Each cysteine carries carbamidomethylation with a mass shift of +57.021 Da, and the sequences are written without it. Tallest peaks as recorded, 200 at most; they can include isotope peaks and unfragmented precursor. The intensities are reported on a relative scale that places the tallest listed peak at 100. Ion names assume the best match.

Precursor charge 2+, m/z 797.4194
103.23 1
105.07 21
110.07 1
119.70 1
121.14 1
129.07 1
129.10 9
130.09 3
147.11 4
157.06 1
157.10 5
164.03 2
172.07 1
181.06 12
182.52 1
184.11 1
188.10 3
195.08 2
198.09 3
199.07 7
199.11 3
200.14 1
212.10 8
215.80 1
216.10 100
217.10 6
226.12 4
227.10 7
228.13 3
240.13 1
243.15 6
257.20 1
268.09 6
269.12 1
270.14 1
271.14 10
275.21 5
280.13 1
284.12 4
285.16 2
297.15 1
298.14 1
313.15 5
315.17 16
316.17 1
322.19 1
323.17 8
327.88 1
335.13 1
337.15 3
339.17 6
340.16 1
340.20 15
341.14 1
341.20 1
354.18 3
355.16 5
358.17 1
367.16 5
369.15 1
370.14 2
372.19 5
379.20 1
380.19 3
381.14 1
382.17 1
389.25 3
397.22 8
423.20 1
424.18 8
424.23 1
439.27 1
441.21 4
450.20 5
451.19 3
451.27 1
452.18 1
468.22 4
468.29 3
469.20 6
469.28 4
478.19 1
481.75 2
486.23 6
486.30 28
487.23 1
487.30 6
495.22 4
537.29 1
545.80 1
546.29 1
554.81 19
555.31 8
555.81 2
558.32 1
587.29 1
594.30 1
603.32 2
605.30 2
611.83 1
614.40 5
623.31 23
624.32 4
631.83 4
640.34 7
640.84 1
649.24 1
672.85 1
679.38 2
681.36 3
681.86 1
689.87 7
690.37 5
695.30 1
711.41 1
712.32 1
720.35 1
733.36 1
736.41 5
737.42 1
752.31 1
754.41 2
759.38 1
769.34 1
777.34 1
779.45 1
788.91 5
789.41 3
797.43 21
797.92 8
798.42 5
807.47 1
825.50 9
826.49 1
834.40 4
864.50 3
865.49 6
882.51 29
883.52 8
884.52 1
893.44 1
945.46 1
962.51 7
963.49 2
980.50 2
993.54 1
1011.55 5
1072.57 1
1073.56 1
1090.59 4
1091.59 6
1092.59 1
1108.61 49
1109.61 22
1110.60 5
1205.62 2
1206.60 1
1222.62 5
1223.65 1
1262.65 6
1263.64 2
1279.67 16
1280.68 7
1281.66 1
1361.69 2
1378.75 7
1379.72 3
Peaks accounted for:
y1 147.11
y2 275.21
y3 389.25
y4 486.30
y5 614.40
y7 825.50
y8 882.51
y9 1011.55
y10 1108.61
y10 2+ 554.81
y11 2+ 611.83
y12 1279.67
y12 2+ 640.34
y13 1378.75
y13 2+ 689.87
b2 216.10
b3 315.17
b4 372.19
b5 486.23
b7 712.32
b8 769.34
y1-H2O 129.10
y1-NH3 130.09
y2-H2O 257.20
y4-H2O 468.29
y4-NH3 469.28
y6-NH3 711.41
y8-NH3 865.49
y9-H2O 993.54
y10-H2O 1090.59
y10-NH3 1091.59
y10-H2O 2+ 545.80
y10-NH3 2+ 546.29
y11-NH3 1205.62
y11-NH3 2+ 603.32
y12-NH3 1262.65
y12-NH3 2+ 631.83
y13-NH3 1361.69
y13-NH3 2+ 681.36
b2-H2O 198.09
b2-NH3 199.07
b3-H2O 297.15
b3-NH3 298.14
b4-H2O 354.18
b4-NH3 355.16
b5-H2O 468.22
b5-NH3 469.20
b7-NH3 695.30
b8-NH3 752.31
a2 188.10
p-NH3 2+ 788.91
VG internal 157.10
GN internal 172.07
NP-CO internal 184.11
PE-CO internal 199.11
QV-CO internal 200.14
NP internal 212.10
PE internal 227.10
QV internal 228.13
NK internal 243.15
GNP internal 269.12
VGN internal 271.14
PEG internal 284.12
QVG internal 285.16
PNK internal 340.20
NPE internal 341.14
GPNK internal 397.22
PEGPN internal 495.22
PEGPNK internal 623.31
b2 isotope 217.10
b3 isotope 316.17
PNK internal isotope 341.20
b5 isotope 487.23
y10 2+ isotope 555.31
y10 2+ 2nd isotope 555.81
PEGPNK internal isotope 624.32
y13-NH3 2+ isotope 681.86
y13 2+ isotope 690.37
p-NH3 2+ isotope 789.41
y8 isotope 883.52
y8 2nd isotope 884.52
y10-NH3 isotope 1092.59
y10 isotope 1109.61
y12 isotope 1280.68
Shortlist: {"SQVGNPEGPNKPNKK": "99%"}
PTMs: none; Theoretical neutral mass: 1592.8271 Da; Precursor mass error: -1.8 ppm; Cleavages seen: 12 of 14; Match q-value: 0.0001; Species: Neurospora crassa

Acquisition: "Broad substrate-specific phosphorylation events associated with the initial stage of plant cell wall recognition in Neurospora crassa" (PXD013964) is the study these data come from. Sample source (organism): Neurospora crassa. Experimental condition: strain: FGSC 2489; genotype: wild type; medium: Vogel's salts, pre-grown on 2% sucrose; treatment: glucomannodextrins; dose: 2 mM; time: 2 minute. Cleavage enzyme: trypsin. Mass spectrometer: Q Exactive.